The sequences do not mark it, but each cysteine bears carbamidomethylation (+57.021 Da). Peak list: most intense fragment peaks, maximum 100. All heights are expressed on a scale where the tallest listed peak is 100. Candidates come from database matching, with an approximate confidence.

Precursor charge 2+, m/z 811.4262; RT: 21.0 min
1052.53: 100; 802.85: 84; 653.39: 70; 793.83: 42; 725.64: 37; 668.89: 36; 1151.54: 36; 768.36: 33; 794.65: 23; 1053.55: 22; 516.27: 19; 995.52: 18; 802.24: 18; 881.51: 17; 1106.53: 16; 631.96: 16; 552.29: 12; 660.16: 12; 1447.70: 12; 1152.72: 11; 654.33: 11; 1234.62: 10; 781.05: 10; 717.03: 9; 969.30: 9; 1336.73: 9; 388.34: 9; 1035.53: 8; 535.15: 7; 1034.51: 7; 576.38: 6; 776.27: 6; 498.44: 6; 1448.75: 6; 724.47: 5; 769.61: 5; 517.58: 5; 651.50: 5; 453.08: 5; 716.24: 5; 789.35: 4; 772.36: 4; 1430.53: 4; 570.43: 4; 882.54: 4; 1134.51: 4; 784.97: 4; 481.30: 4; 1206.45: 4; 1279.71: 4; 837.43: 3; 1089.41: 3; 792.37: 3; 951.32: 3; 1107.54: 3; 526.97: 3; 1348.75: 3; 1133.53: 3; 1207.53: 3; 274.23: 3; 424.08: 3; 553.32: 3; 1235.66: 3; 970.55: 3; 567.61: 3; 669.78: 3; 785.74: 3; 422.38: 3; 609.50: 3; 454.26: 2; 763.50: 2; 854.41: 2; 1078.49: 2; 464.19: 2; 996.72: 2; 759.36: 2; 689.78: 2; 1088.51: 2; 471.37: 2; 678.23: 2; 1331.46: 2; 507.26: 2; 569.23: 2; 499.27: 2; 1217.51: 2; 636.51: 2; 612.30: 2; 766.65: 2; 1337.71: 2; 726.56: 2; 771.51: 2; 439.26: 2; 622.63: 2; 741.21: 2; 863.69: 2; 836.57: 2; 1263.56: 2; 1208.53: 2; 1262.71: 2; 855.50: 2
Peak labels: 274.23: y2+, 388.34: y3+, 516.27: y4+, 653.39: y5+, 768.36: y6+, 881.51: y7+, 995.52: y8+, 1052.53: y9+, 1151.54: y10+, 576.38: y10++, 1279.71: y11+, 1336.73: y12+, 668.89: y12++, 725.64: y13++, 471.37: b5+, 570.43: b6+, 854.41: b9+, 1106.53: b11+, 1234.62: b12+, 1348.75: b13+, 1447.70: b14+, 1034.51: y9-H2O+, 1035.53: y9-NH3+, 1133.53: y10-H2O+, 1134.51: y10-NH3+, 552.29: b6-H2O+, 837.43: b9-NH3+, 1088.51: b11-H2O+, 802.24: precursor-H2O++, 654.33: y5+ M+1, 882.54: y7+ M+1, 1053.55: y9+ M+1, 1107.54: b11+ M+1, 1152.72: y10+ M+1, 1235.66: b12+ M+1, 1337.71: y12+ M+1, 1448.75: b14+ M+1
Top hit: ATIGQVGNLDHQNVR
Probability: 99%
Lower-ranked matches: none found
PTMs: none
Molecular formula: C67H112N24O23
Calculated mass: 1620.8332 Da
Precursor error: +2.9 ppm
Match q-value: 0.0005

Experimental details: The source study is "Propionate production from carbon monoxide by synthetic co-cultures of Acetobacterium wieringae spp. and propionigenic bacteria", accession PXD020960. The study's record names Acetobacterium wieringae and Anaerotignum neopropionicum DSM 3847. Cell pellets lysed in SDS buffer with sonication; 60 µg protein run shortly on SDS-PAGE, lane cut into four slices, reduced, alkylated, in-gel trypsin digested, C18 cleanup; nanoLC C18 reversed phase, LTQ-Orbitrap XL positive mode, data-dependent CID MS/MS, label-free quantitation. Recorded for this sample: strain: Acetobacterium wieringae strain JM + Anaerotignum neopropionicum DSM 3847; material: cell pellet; treatment: carbon monoxide with 20 mM acetate; medium: basal medium with 1 mM formate, 0.1 g/L yeast extract, 20 mM acetate, CO/N2/CO2 (50:30:20) headspace; time: day 15; extract: SDS lysate, in-gel trypsin digest; fraction: gel slice 3. For digestion, trypsin was used. Fragmentation method: CID. MS2 resolution: low (0.5 m/z tolerance).